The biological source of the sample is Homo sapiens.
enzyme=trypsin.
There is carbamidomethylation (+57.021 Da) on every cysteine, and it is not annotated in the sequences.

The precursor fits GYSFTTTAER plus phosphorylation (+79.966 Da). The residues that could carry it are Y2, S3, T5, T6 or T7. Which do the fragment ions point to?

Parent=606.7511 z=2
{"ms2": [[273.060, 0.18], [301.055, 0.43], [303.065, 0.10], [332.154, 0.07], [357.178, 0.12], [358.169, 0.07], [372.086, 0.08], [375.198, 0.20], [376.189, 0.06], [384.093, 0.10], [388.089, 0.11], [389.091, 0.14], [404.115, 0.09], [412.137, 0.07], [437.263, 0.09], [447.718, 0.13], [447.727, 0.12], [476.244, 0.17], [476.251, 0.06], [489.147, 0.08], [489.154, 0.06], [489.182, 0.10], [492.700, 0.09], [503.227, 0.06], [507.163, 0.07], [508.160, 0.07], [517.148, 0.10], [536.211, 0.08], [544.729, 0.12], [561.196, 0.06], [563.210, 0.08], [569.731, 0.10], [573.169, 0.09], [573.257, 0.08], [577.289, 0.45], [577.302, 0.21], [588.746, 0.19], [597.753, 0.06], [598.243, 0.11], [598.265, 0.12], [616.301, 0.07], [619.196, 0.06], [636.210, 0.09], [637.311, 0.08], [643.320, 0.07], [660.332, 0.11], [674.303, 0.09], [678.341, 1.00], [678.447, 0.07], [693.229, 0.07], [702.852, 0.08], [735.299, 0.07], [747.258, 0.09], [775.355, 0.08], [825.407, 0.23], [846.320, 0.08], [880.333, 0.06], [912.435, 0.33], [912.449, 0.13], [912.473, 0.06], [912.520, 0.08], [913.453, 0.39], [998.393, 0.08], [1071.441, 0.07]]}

The modification is located at Y2, i.e. GY(ph)SFTTTAER. The fragment evidence, b2 at 301.055 and y8 at 912.449, agrees with Y2 but not with S3. There is a fit between b2 at 301.055, y6 at 678.341 and y7 at 825.407 and Y2, and none between b2 at 301.055, y6 at 678.341 and y7 at 825.407 and T5. b2 at 301.055, y5 at 577.289 and y6 at 678.341 will fit Y2 but will not fit T6.

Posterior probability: 99%
Labelled peaks:
mz,ion
273.060,a2
301.055,b2
358.169,y3-NH3
375.198,y3
388.089,b3
447.718,y8-H2O++
476.244,y4
517.148,b4-H2O
569.731,y9-NH3++
577.289,y5
598.243,prec-NH3++
636.210,b5
660.332,y6-H2O
678.341,y6
825.407,y7
912.449,y8